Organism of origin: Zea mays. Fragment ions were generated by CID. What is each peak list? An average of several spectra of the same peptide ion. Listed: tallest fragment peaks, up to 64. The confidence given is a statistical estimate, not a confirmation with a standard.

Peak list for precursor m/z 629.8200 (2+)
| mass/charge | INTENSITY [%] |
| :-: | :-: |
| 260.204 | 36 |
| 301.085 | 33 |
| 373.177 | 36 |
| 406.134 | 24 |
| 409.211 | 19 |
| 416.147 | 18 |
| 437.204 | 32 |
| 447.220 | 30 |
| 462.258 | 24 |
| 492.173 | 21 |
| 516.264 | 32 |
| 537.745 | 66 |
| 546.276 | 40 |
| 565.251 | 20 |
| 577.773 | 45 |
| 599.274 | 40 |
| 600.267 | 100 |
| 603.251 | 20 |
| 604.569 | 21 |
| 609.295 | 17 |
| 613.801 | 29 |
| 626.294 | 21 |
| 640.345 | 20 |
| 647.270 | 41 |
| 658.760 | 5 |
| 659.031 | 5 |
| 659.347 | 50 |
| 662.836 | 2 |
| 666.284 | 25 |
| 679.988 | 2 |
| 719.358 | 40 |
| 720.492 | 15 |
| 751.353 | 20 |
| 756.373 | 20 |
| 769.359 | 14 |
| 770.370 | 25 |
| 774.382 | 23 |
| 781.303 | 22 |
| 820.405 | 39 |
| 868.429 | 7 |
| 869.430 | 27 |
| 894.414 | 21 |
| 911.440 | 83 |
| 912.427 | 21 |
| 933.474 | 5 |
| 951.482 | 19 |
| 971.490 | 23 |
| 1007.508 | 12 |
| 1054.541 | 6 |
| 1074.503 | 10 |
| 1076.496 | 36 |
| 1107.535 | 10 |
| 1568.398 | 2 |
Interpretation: ALYHDLHAYR
Certainty: near certain
PTMs: none | Monoisotopic mass: 1257.6255 Da | Backbone bonds with an ion: 6 of 9 | Stretches of unproven order: A1-L2, A8-R10
Interpreted peaks: y3 = 409.21, y4 = 546.28, y5 = 659.35, y6 = 774.38, y7 = 911.44, y8 = 1074.50, y8^2 = 537.75, b5 = 600.27, y6-H2O = 756.37, y7-NH3 = 894.41, y7-H2O^2 = 447.22, internal-YHD = 416.15, internal-DLHA = 437.20